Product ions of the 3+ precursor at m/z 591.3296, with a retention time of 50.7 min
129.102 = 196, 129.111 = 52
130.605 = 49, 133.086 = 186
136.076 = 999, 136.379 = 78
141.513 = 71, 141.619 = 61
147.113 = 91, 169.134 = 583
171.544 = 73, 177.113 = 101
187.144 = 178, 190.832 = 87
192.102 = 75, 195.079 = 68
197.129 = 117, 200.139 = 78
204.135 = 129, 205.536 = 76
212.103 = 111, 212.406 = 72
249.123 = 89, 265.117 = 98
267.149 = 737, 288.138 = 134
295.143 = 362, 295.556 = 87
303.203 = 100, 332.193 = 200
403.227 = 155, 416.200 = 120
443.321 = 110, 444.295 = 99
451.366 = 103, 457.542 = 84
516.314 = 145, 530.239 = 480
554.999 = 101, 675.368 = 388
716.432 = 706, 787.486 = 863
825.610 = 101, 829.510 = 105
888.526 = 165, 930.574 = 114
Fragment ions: y1 +K at 147.113, y3 +GQ at 332.193, y4 +A at 403.227, y5 +I at 516.314, y7 +SL at 716.432, y8 +I at 829.510, y9 +T at 930.574, b2 +[+43.0058]-IM at 288.138, b3 +Q at 416.200, b4 +N at 530.239, a1 at 129.102
Candidates, best first:
* [+43.0058]-IMQNIAQTISLIAGQK: 90%
Molecular formula: C76H134N22O24S; Calculated mass: 1770.9662 Da; Error: +0.4 ppm; Matched intensity: 27%; Cleavages seen: 10 of 15; Protein's organism: Helicobacter pylori; Neutral mass: 1770.967 Da

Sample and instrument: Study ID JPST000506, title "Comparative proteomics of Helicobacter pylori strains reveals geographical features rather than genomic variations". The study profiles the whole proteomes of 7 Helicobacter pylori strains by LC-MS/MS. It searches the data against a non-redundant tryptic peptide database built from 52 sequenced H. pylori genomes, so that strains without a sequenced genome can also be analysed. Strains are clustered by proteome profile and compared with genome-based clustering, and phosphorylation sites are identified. Experimental condition: organism: Helicobacter pylori. The peptides come from proteins digested with trypsin.